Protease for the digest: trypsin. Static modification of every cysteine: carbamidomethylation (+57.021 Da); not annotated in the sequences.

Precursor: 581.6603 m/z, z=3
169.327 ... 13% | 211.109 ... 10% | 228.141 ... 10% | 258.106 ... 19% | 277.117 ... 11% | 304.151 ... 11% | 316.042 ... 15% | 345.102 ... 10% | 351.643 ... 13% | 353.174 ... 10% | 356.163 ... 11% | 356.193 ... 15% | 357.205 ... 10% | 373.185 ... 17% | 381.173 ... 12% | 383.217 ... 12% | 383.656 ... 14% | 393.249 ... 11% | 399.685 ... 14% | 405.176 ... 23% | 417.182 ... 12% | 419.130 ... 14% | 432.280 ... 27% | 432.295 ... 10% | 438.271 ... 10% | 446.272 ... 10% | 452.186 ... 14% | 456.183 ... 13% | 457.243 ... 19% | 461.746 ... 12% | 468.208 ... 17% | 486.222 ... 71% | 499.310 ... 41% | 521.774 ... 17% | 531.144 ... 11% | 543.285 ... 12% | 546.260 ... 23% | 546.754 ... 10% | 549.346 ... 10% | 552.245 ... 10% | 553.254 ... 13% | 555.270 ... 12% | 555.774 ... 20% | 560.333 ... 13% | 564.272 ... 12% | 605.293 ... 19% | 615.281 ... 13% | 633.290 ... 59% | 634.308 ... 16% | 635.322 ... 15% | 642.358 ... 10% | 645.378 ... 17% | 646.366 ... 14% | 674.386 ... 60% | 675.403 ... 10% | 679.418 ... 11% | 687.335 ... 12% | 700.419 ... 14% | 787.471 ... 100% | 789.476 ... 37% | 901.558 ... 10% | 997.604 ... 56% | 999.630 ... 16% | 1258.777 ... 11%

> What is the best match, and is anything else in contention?
DLQEFIPLINQITAK, probability 0.99

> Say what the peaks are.
211.11 -> b2-18 | 356.19 -> INQ internal | 405.18 -> QEF internal | 432.28 -> y4 | 438.27 -> PLIN internal | 457.24 -> NQIT internal | 468.21 -> b4-18 | 486.22 -> b4 | 499.31 -> y9^2 | 560.33 -> y5 | 605.29 -> a5 | 615.28 -> b5-18 | 633.29 -> b5 | 674.39 -> y6 | 679.42 -> PLINQI internal | 787.47 -> y7 | 997.60 -> y9

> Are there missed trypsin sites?
It has none.

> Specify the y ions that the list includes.
y4, y5, y6, y7 and y9.

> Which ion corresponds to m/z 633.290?
At m/z 633.290: b5, corresponding to the first 5 residues (DLQEF), charge 1+.

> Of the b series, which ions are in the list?
b4 and b5.